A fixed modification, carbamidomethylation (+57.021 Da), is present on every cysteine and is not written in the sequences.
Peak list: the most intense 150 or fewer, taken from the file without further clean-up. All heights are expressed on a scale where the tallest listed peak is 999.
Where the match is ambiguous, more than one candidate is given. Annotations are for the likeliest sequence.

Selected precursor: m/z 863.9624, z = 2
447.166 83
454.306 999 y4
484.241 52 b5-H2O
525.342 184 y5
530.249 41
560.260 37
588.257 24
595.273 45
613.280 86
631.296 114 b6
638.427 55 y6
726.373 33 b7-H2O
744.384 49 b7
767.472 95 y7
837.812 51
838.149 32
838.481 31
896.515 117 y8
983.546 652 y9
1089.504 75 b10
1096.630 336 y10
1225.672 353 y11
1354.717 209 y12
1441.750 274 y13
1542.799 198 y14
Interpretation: ALTSEEISEEIAPPLK (near certain)
Modified residues: none
Mass error: +3.8 ppm
Intensity explained: 90%
Backbone bonds with an ion: 11 of 15
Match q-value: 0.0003
Stretches of unproven order: A1-L2, P13-K16

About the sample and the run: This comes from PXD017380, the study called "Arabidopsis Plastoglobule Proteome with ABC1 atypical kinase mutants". The sample was prepared from Arabidopsis thaliana. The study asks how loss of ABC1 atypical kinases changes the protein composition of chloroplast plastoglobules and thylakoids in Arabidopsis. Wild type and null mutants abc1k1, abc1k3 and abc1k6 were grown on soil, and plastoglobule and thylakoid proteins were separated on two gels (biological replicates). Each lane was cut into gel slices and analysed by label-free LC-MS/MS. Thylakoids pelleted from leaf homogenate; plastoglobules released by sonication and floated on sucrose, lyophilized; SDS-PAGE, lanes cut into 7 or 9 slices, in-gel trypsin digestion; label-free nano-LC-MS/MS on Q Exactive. The sample: strain: Col-0; time: 2.5 weeks growth; medium: soil, 16 hour photoperiod. Digestion was done with trypsin. Instrument = Q Exactive.